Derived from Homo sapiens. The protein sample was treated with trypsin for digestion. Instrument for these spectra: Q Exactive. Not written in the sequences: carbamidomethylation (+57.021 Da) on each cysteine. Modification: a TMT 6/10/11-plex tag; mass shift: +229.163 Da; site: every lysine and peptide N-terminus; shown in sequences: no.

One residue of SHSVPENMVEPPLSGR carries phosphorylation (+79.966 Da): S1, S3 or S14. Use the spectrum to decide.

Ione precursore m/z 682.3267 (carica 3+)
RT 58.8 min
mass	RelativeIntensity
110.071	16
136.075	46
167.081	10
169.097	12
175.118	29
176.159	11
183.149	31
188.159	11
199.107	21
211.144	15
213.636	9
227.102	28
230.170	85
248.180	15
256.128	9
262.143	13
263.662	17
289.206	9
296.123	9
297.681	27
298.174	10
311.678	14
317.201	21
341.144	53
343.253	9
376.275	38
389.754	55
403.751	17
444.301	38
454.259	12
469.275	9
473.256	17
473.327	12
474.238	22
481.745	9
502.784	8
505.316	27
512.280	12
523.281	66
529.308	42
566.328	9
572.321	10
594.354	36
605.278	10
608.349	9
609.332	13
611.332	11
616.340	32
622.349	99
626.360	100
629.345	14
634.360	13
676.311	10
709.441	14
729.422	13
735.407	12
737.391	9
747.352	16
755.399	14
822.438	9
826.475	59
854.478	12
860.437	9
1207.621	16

The modification is on S3: SHS(+79.97)VPENMVEPPLSGR. The site that agrees with b(1) at 317.201 and b(2) at 454.259 is S3 and not S1. The modification must be on S3, not on S14, to fit y(5) at 529.308, y(6) at 626.360 and y(7) at 755.399.

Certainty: 99%
Matched peaks: immonium H (110.071), y(1) (175.118), tag ion (230.170), b(3)-H3PO4(2+) (262.143), a(1) (289.206), internal-PLS (298.174), b(4)-H3PO4(2+) (311.678), b(1) (317.201), internal-PEN (341.144), b(2) (454.259), b(7)-H3PO4(2+) (481.745), y(5)-NH3 (512.280), b(3)-H3PO4 (523.281), y(5) (529.308), y(6)-H2O (608.349), y(6)-NH3 (609.332), b(4)-H3PO4 (622.349), y(6) (626.360), y(7)-H2O (737.391), y(7) (755.399), y(8) (854.478)